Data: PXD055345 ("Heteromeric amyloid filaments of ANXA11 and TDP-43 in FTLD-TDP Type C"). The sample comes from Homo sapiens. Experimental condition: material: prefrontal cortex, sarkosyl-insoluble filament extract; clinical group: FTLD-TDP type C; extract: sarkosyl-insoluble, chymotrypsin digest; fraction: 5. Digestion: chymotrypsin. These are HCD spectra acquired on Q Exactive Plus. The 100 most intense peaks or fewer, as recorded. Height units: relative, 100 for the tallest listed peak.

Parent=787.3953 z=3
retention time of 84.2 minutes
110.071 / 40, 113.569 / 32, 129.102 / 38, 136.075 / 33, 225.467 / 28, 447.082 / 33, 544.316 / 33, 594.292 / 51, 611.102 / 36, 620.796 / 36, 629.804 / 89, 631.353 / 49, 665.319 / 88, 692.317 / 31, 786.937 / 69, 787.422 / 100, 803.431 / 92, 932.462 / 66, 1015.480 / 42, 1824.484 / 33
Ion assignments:
y5 544.316
y6 631.353
y8 803.431
y9 932.462
b13^2+ 594.292
b14^2+ 629.804
b15^2+ 665.319
b22^2+ 1015.480
b14-18^2+ 620.796
Top hit: SDGSRTPGTGSLAAAVETASGRQAL
Reliability: highly likely
PTMs: none; Elemental formula: C95H162N32O38; Calculated monoisotopic mass: 2359.1728 Da; Precursor error: -3.7 ppm; Source protein: Chronophin (PDXP, Q96GD0); Precursor neutral mass: 2359.164 Da; Order not shown by the fragments: S1-A13, T18-A19, G21-R22, Q23-L25